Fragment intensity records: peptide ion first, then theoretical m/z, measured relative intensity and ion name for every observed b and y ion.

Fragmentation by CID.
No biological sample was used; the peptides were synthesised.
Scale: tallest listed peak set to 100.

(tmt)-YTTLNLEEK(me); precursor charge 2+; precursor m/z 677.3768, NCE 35
ion 290.171: 41 (y2); ion 393.234: 8 (b1); ion 419.214: 3 (y3)
ion 481.264: 1 (y8++); ion 494.281: 6 (b2); ion 532.298: 4 (y4)
ion 595.329: 10 (b3); ion 646.341: 11 (y5); ion 708.413: 13 (b4)
ion 759.425: 4 (y6); ion 822.456: 29 (b5); ion 860.472: 5 (y7)
ion 935.540: 19 (b6); ion 961.520: 20 (y8); ion 1064.583: 100 (b7)
ion 1193.625: 26 (b8)

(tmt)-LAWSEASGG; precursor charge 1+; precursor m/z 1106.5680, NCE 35
ion 343.254: 11 (b1); ion 414.291: 31 (b2); ion 600.371: 36 (b3)
ion 687.403: 29 (b4); ion 693.284: 5 (y7); ion 764.321: 14 (y8)
ion 816.445: 100 (b5); ion 887.482: 87 (b6); ion 974.514: 86 (b7)
ion 1031.536: 64 (b8)

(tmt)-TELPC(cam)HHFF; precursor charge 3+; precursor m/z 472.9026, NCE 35
ion 166.086: 18 (y1); ion 294.140: 3 (y4++); ion 313.155: 32 (y2)
ion 331.218: 4 (b1); ion 374.155: 7 (y5++); ion 422.682: 100 (y6++)
ion 450.214: 11 (y3); ion 460.260: 99 (b2); ion 479.224: 10 (y7++)
ion 484.247: 10 (b6++); ion 543.745: 8 (y8++); ion 552.777: 99 (b7++)
ion 573.345: 96 (b3); ion 587.273: 14 (y4); ion 626.311: 72 (b8++)
ion 670.397: 3 (b4); ion 747.303: 15 (y5); ion 830.428: 7 (b5)
ion 844.356: 31 (y6); ion 967.487: 7 (b6)

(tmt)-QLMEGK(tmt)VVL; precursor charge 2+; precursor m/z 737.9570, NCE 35
ion 330.239: 5 (y3); ion 358.229: 17 (b1); ion 471.313: 15 (b2)
ion 559.346: 6 (y8++); ion 573.341: 42 (b6++); ion 602.353: 13 (b3)
ion 622.875: 83 (b7++); ion 672.410: 100 (b8++); ion 687.497: 40 (y4)
ion 731.396: 11 (b4); ion 744.518: 12 (y5); ion 788.417: 2 (b5)
ion 873.561: 12 (y6); ion 1004.601: 18 (y7); ion 1117.685: 18 (y8)
ion 1244.744: 1 (b7)

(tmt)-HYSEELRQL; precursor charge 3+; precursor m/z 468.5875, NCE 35
ion 184.118: 2 (b1++); ion 260.160: 5 (y2); ion 265.650: 16 (b2++)
ion 309.166: 72 (b3++); ion 367.229: 100 (b1); ion 373.687: 53 (b4++)
ion 394.219: 2 (y6++); ion 416.262: 40 (y3); ion 437.735: 12 (y7++)
ion 438.208: 93 (b5++); ion 494.750: 12 (b6++); ion 519.267: 9 (y8++)
ion 529.346: 74 (y4); ion 530.292: 49 (b2); ion 572.801: 28 (b7++)
ion 617.324: 16 (b3); ion 636.830: 79 (b8++); ion 658.388: 65 (y5)
ion 746.367: 9 (b4); ion 787.431: 47 (y6); ion 874.463: 19 (y7)
ion 875.410: 14 (b5)

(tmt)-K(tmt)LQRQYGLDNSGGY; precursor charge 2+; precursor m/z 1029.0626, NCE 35
ion 587.428: 6 (b1); ion 666.911: 5 (b7++); ion 700.512: 4 (b2)
ion 723.453: 8 (b8++); ion 780.967: 100 (b9++); ion 782.332: 5 (y8)
ion 828.571: 4 (b3); ion 837.988: 9 (b10++); ion 881.504: 6 (b11++)
ion 910.015: 8 (b12++); ion 938.526: 14 (b13++); ion 945.395: 2 (y9)
ion 984.672: 5 (b4); ion 1112.730: 1 (b5); ion 1229.555: 3 (y11)
ion 1275.794: 4 (b6); ion 1332.815: 1 (b7); ion 1357.613: 1 (y12)
ion 1445.899: 1 (b8); ion 1470.697: 4 (y13); ion 1560.926: 2 (b9)

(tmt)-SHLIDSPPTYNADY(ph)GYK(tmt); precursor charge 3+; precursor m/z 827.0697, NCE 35
ion 376.276: 17 (y1); ion 398.232: 2 (b5++); ion 441.748: 3 (b6++)
ion 454.261: 5 (b2); ion 477.712: 2 (y5++); ion 490.274: 10 (b7++)
ion 513.231: 7 (y6++); ion 538.801: 1 (b8++); ion 539.339: 13 (y2)
ion 567.345: 10 (b3); ion 570.252: 4 (y7++); ion 589.324: 7 (b9++)
ion 596.361: 35 (y3); ion 651.784: 2 (y8++); ion 670.856: 10 (b10++)
ion 680.429: 16 (b4); ion 702.308: 2 (y9++); ion 727.878: 35 (b11++)
ion 750.834: 10 (y10++); ion 763.396: 47 (b12++); ion 795.456: 89 (b5)
ion 799.360: 100 (y11++); ion 839.390: 17 (y4); ion 842.877: 7 (y12++)
ion 882.488: 40 (b6); ion 900.390: 7 (y13++); ion 942.424: 29 (b14++)
ion 954.417: 34 (y5); ion 956.932: 9 (y14++); ion 970.935: 12 (b15++)
ion 979.541: 2 (b7); ion 1013.474: 2 (y15++); ion 1025.454: 27 (y6)
ion 1052.467: 19 (b16++); ion 1076.594: 2 (b8); ion 1139.497: 16 (y7)
ion 1177.641: 4 (b9); ion 1302.561: 4 (y8); ion 1340.705: 3 (b10)
ion 1403.608: 2 (y9); ion 1454.748: 1 (b11); ion 1500.661: 3 (y10)

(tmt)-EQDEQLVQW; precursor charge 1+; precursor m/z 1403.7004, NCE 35
ion 487.271: 3 (b2); ion 602.298: 25 (b3); ion 731.341: 13 (b4)
ion 859.399: 35 (b5); ion 972.484: 68 (b6); ion 1071.552: 100 (b7)
ion 1199.611: 81 (b8)